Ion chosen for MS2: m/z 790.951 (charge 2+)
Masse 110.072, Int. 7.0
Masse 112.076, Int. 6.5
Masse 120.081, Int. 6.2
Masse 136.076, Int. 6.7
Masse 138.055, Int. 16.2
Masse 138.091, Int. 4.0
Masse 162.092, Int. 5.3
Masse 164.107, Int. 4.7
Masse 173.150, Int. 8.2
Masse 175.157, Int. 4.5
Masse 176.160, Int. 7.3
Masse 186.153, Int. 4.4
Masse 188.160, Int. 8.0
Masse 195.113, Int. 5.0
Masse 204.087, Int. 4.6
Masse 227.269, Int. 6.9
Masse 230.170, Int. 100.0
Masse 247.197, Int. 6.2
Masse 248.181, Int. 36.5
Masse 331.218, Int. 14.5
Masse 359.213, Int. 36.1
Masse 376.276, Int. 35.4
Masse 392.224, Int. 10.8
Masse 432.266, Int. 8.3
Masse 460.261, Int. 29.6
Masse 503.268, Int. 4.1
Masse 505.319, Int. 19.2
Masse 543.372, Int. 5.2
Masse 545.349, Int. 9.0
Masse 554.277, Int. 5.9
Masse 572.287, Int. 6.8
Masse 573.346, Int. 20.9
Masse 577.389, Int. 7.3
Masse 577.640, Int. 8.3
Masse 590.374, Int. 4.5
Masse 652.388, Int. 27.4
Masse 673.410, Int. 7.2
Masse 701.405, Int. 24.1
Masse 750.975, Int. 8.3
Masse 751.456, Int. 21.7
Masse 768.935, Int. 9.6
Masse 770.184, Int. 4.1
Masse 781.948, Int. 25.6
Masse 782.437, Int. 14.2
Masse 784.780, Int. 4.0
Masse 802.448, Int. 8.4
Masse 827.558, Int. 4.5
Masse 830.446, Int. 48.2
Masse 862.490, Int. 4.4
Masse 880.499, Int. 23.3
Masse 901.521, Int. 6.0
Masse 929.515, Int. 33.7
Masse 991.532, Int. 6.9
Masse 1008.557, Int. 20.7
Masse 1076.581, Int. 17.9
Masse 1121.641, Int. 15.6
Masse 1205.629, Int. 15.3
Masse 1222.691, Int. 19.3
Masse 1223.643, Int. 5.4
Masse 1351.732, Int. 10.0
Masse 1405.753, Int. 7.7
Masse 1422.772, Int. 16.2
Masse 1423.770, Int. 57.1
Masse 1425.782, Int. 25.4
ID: [TMT6plex]-ETLQEVFEK[TMT6plex]
Chance of being right: 99%
Calculated mass: 1579.8863 Da
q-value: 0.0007
Order not fixed by the main ion series: none
Ions assigned: 230.170 = cleaved tag, 830.446 = b5, 359.213 = b1, 376.276 = y1, 929.515 = b6, 460.261 = b2, 652.388 = y3, 781.948 = prec-18^2+, 701.405 = b4, 880.499 = y5, 751.456 = y4, 573.346 = b3, 1008.557 = y6, 1222.691 = y8, 505.319 = y2, 1076.581 = b7, 1121.641 = y7, 1205.629 = b8, 331.218 = a1, 782.437 = prec-17^2+, 545.349 = a3, 802.448 = a5, 432.266 = a2, 673.410 = a4, 991.532 = y6-17, 120.081 = imm. F, 901.521 = a6, 862.490 = y5-18

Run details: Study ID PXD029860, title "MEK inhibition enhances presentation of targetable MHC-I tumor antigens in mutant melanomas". Source organism: Homo sapiens. Recorded for this sample: strain: SK-MEL-28; material: melanoma cells. Enzyme: trypsin. Instrument and fragmentation method: Orbitrap Exploris 480, HCD.